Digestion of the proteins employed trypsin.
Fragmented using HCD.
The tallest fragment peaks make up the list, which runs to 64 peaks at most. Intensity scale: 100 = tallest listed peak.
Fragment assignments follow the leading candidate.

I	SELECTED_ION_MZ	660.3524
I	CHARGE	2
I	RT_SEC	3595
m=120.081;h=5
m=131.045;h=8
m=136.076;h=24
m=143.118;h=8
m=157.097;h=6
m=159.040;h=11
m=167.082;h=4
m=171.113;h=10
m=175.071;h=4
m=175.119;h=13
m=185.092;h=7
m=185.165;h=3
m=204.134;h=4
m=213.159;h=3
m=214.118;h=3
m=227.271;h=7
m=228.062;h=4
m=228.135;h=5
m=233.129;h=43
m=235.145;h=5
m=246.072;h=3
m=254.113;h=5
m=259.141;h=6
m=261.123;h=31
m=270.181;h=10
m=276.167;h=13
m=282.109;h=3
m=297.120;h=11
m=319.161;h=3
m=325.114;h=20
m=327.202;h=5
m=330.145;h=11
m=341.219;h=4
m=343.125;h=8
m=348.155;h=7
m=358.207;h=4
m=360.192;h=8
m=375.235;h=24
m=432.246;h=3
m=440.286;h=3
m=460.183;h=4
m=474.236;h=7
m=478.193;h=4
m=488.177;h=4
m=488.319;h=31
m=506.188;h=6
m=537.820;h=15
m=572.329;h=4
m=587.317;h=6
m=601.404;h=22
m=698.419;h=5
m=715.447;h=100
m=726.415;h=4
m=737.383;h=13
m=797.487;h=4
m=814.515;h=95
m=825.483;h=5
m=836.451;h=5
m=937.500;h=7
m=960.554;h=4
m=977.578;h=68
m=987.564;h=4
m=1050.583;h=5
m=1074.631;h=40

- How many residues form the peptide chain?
  The peptide is 11 residues long.

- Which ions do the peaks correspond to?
  175.119: y1 +R
276.167: y2 +T
375.235: y3 +V
488.319: y4 +I
601.404: y5 +L
715.447: y6 +N
814.515: y7 +V
977.578: y8 +Y
1074.631: y9 +P
537.820: y9++
159.040: b1 +(+43.01)-D
246.072: b2 +S
343.125: b3 +P
506.188: b4 +Y
259.141: y2-NH3
358.207: y3-NH3
698.419: y6-NH3
797.487: y7-NH3
960.554: y8-NH3
572.329: y10-H2O++
228.062: b2-H2O
325.114: b3-H2O
488.177: b4-H2O
131.045: a1
478.193: a4
157.097: int(SP-CO)
167.082: int(SP-H2O)
185.092: int(SP)
185.165: int(IV-CO)
213.159: int(IV)
214.118: int(VN)
228.135: int(NL)
233.129: int(PY-CO)
261.123: int(PY)
327.202: int(VNL)
330.145: int(SPY-H2O)
341.219: int(NLI)
348.155: int(SPY)
360.192: int(PYV)
440.286: int(VNLI)
474.236: int(PYVN)
587.317: int(PYVNL)
136.076: Imm-Y

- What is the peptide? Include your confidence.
  (+43.01)-DSPYVNLIVTR
Match confidence: 90%

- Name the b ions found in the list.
  b1, b2, b3 and b4.